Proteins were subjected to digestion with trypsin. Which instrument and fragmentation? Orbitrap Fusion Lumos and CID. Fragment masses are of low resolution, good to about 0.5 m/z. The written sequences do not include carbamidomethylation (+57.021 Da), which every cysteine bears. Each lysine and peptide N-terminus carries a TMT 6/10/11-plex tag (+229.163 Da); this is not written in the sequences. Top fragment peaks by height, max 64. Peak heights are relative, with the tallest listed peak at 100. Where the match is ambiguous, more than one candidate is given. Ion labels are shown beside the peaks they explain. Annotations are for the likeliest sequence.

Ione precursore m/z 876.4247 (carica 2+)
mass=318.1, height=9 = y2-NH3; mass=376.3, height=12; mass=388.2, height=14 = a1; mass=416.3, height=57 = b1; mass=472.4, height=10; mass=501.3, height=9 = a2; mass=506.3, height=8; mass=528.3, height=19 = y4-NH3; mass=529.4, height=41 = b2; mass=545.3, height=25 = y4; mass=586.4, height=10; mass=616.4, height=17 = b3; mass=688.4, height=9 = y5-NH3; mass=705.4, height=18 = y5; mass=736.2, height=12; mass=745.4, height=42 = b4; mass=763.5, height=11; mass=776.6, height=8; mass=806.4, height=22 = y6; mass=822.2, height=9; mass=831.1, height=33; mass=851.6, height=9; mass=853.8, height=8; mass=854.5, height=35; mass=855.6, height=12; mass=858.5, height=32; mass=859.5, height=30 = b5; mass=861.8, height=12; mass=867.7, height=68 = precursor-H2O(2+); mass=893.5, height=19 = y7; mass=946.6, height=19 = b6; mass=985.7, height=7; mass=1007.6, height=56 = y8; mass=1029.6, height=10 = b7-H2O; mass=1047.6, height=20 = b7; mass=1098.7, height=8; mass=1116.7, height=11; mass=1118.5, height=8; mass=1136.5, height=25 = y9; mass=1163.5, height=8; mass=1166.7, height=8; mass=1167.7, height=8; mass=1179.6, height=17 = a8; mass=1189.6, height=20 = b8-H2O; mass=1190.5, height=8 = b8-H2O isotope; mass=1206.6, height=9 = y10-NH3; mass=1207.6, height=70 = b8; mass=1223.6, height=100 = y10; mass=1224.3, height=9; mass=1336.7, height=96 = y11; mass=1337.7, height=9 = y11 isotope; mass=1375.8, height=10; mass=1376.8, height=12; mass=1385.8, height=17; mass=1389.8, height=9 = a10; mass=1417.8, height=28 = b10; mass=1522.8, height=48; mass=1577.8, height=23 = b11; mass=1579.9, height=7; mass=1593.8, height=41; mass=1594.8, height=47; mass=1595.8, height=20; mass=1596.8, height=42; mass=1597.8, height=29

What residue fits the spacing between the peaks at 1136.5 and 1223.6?
A residue mass of 87.0, that of serine (S), matches the observed gap of 87.1.

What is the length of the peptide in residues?
The peptide has 12 residues.

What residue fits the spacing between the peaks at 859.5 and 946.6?
Subtraction gives 87.1, which matches the residue mass of serine (S) (87.0).

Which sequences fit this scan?
WLSENSTCPICR (confident, 99%)

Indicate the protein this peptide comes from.
E3 ubiquitin-protein ligase RLIM (RLIM, Q9NVW2), residues 600 to 611.

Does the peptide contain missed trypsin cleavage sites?
Missed cleavages: none.

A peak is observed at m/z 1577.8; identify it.
That's b11 at m/z 1577.8, in other words the first 11 residues (WLSENSTCPIC), charge 1+.

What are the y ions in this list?
y4, y5, y6, y7, y8, y9, y10 and y11.